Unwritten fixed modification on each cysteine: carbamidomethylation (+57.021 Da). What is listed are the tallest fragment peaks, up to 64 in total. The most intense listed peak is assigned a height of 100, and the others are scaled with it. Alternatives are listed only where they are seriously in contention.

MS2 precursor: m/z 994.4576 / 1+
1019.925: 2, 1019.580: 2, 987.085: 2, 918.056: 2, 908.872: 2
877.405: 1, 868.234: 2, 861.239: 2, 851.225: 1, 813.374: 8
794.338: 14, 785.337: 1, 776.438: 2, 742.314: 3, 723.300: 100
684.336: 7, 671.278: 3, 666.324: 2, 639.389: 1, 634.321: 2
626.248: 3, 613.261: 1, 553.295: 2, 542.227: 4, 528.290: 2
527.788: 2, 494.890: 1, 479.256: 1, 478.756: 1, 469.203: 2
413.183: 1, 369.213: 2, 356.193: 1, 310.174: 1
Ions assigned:
626.248  y5
723.300  y6
794.338  y7
369.213  b4
553.295  b6
684.336  b7
813.374  b8
666.324  b7-H2O
413.183  PPSM internal
542.227  PPSME internal
Candidates:
- SLAPPSMEY	0.99
Theoretical neutral mass: 993.4477 Da | Share of listed intensity explained: 78% | Bond coverage: 6 of 8

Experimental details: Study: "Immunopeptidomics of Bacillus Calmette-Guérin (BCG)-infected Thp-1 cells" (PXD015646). Sample details: organism: Homo sapiens infected with Mycobacterium bovis BCG; strain: THP-1; material: macrophage-like cells (PMA-differentiated); treatment: infection with BCG-GFP; extract: HLA class I-bound peptides (W6/32 immunoprecipitation); fraction: pooled odd HPLC fractions. The peptides were not produced by a protease digestion step. Acquisition was done on Orbitrap Fusion Lumos.